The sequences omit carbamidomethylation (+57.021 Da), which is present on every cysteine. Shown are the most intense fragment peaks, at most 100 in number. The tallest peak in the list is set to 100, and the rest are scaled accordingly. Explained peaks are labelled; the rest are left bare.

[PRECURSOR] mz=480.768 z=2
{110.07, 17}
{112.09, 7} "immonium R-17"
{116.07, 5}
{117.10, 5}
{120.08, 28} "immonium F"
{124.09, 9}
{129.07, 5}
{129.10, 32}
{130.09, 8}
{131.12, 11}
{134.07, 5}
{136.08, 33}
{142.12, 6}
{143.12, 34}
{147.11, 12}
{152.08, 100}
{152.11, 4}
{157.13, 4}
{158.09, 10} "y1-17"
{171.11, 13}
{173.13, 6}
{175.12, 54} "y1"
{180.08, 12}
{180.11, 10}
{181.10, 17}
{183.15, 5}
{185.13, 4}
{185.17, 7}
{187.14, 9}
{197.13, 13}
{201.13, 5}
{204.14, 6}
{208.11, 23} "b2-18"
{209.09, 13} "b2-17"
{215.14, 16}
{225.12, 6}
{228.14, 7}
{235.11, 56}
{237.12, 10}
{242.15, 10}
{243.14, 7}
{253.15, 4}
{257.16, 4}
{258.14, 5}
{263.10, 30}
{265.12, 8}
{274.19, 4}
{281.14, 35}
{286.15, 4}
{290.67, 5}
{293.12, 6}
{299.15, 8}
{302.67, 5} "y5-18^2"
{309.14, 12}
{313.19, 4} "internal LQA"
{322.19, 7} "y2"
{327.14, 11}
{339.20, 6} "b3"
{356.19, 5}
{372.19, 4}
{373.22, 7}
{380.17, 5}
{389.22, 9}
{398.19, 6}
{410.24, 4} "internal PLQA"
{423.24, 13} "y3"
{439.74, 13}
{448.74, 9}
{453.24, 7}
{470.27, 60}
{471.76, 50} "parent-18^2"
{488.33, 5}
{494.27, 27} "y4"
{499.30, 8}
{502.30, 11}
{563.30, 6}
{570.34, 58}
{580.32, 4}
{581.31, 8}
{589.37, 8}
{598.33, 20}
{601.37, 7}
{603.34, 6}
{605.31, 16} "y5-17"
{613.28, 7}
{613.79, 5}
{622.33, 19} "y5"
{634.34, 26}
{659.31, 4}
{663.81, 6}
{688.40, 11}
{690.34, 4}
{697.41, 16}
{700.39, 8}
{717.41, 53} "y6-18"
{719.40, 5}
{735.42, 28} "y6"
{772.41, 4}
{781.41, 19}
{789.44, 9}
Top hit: QPLQATFR
Chance of being right: 0.99
Mods: none; Calculated monoisotopic mass: 959.5189 Da; Bond coverage: 6 of 7; Source protein: Epiplakin (EPPK1, P58107); Precursor neutral mass: 959.521 Da

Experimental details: The sample was sourced from Homo sapiens. Sample conditions: material: integrin adhesion complexes from keratinocytes; time: 72 h culture; extract: DTBP-crosslinked integrin adhesion complex isolation, in-gel trypsin digestion. Protein digestion was performed with trypsin. MS used: Q Exactive HF.